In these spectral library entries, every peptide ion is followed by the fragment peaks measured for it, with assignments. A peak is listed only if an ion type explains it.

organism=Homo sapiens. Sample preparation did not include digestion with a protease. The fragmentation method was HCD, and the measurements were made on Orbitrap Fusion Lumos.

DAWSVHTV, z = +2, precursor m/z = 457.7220
- 110.071: 13 [imm H]
- 159.076: 75 [a2]
- 159.092: 100 [imm W]
- 187.071: 20 [b2]
- 201.124: 4 [y2-H2O]
- 219.134: 24 [y2]
- 237.135: 9 [VH internal]
- 239.114: 11 [HT internal]
- 306.156: 10 [SVH-H2O internal]
- 324.167: 25 [SVH internal]
- 338.182: 32 [y3-H2O]
- 356.193: 26 [y3]
- 373.152: 5 [b3]
- 425.215: 14 [SVHT internal]
- 437.251: 8 [y4-H2O]
- 455.260: 7 [y4]
- 510.247: 9 [WSVH internal]
- 524.282: 24 [y5-H2O]
- 542.294: 50 [y5]
- 710.361: 14 [y6-H2O]
- 728.373: 25 [y6]
Reliability: 99%

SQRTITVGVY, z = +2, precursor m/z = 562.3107
- 129.102: 22 [VG-CO internal]
- 136.076: 24 [imm Y]
- 157.097: 5 [VG internal]
- 173.129: 11 [TV-CO internal]
- 182.081: 40 [y1]
- 187.144: 2 [TI-CO internal]
- 201.124: 10 [TV internal]
- 215.139: 2 [TI internal]
- 256.165: 2 [VGV internal]
- 281.150: 6 [y2]
- 413.232: 6 [b8-H2O++]
- 422.238: 7 [b8++]
- 586.333: 5 [b5]
- 669.369: 4 [b6-H2O]
- 687.380: 11 [b6]
- 758.453: 10 [a7]
- 786.448: 18 [b7]
- 815.471: 4 [a8]
- 825.461: 5 [b8-H2O]
- 843.469: 100 [b8]
- 914.543: 26 [a9]
- 942.537: 42 [b9]
Reliability: 99%

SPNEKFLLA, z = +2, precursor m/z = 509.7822
- 120.081: 15 [imm F]
- 157.097: 38 [a2]
- 185.092: 20 [b2]
- 199.180: 8 [LL-CO internal]
- 203.139: 47 [y2]
- 212.103: 6 [PN internal]
- 227.175: 6 [LL internal]
- 233.165: 8 [FL-CO internal]
- 261.159: 7 [FL internal]
- 282.108: 4 [b3-NH3]
- 299.135: 4 [b3]
- 341.145: 5 [PNE internal]
- 372.187: 4 [NEK internal]
- 408.716: 13 [b7++]
- 428.177: 14 [b4]
- 457.754: 4 [y8-NH3++]
- 465.258: 4 [b8++]
- 466.266: 28 [y8++]
- 469.241: 9 [PNEK internal]
- 502.339: 6 [KFLL internal]
- 519.257: 8 [NEKF internal]
- 538.263: 4 [b5-H2O]
- 556.272: 13 [b5]
- 591.387: 10 [y5]
- 616.310: 4 [PNEKF internal]
- 685.329: 15 [b6-H2O]
- 703.341: 34 [b6]
- 720.429: 10 [y6]
- 729.393: 13 [PNEKFL internal]
- 788.429: 13 [a7]
- 798.415: 14 [b7-H2O]
- 799.404: 9 [b7-NH3]
- 816.425: 100 [b7]
- 834.472: 23 [y7]
- 929.512: 10 [b8]
Reliability: 99%